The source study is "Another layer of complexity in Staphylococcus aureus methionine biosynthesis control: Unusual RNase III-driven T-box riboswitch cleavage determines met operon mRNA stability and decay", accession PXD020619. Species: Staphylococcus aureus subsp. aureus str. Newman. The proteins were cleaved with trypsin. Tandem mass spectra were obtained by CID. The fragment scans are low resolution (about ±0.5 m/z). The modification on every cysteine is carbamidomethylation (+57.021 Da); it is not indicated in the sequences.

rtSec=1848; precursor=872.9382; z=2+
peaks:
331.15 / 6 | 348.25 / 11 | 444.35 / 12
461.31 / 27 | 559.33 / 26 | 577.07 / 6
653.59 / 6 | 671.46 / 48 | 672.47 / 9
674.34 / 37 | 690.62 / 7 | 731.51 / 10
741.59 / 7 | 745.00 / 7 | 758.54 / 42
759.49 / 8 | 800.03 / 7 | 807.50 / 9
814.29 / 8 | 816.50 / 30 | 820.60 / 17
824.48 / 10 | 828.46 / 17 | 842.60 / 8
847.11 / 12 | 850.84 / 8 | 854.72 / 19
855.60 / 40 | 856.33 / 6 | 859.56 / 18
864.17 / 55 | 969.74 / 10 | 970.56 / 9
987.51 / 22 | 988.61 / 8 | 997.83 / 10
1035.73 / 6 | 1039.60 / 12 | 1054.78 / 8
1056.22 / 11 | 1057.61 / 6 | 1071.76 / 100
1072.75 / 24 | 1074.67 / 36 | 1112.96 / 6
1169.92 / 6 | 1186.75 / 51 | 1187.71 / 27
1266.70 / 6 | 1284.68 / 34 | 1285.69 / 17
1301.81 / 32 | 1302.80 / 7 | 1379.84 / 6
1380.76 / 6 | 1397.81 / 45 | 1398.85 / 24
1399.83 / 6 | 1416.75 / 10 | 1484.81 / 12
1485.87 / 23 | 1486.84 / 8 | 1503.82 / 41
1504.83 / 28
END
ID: LKSDDDGQQSPILSNK
How sure: 0.99
Modifications: none; Mass error: -1.2 ppm; Explained intensity: 79%; Bonds covered: 14 of 15; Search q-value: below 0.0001; Organism: Staphylococcus aureus; Order not shown by the fragments: P11-I12
Interpreted peaks: y3 = 348.25 | b4 = 444.35 | y4 = 461.31 | b5 = 559.33 | y6-H2O = 653.59 | y6 = 671.46 | y6 13C = 672.47 | b6 = 674.34 | b7 = 731.51 | y7-NH3 = 741.59 | y7 = 758.54 | y7 13C = 759.49 | b15^2+ = 800.03 | y15-H2O^2+ = 807.50 | y15^2+ = 816.50 | b8 = 859.56 | prec-H2O^2+ = 864.17 | b9 = 987.51 | b9 13C = 988.61 | y10-NH3 = 1054.78 | b10-NH3 = 1057.61 | y10 = 1071.76 | y10 13C = 1072.75 | b10 = 1074.67 | y11 = 1186.75 | y11 13C = 1187.71 | b12-H2O = 1266.70 | b12 = 1284.68 | b12 13C = 1285.69 | y12 = 1301.81 | y12 13C = 1302.80 | b13-H2O = 1379.84 | b13 = 1397.81 | b13 13C = 1398.85 | y13 = 1416.75 | b14 = 1484.81 | y14-H2O = 1485.87 | y14-H2O 13C = 1486.84 | y14 = 1503.82 | y14 13C = 1504.83